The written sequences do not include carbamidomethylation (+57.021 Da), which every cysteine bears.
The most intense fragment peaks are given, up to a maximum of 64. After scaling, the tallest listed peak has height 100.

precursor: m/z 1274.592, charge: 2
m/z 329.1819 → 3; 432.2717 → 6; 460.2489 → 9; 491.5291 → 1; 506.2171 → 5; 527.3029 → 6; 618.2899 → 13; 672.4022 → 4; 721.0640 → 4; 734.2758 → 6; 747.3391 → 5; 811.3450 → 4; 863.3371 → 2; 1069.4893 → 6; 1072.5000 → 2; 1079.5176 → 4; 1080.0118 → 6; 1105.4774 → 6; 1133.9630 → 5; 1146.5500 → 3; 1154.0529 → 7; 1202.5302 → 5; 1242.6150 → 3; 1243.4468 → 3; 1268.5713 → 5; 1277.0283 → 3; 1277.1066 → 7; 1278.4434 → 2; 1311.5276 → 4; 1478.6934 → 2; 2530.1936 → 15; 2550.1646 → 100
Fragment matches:
b5	618.29
y4	460.25
y19++ isotope	1080.01
y6	672.40
y19++	1079.52
y3-NH3	329.18
y10	1146.55
b9	1072.50
Candidate peptides:
#1 NEFNLDPIESNEETDEIVNQAK | high, 90%
Intensity explained: 17% | Cleavages seen: 6 of 21 | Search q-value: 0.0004 | Source protein: SMI1/KNR4 family protein (SAMN05444388_11049, A0A1M5SLN3) | Position in protein: 565-586 | Observed mass: 2547.169 Da | Stretches of unproven order: N1-F3, N4-L5, D6-E9, S10-E12, E13-E16, I17-V18, N19-K22

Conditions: This one is from Flavobacterium johnsoniae. Sample details: medium: CYE medium. The peptides come from proteins digested with trypsin. Tandem mass spectra were obtained on timsTOF Pro.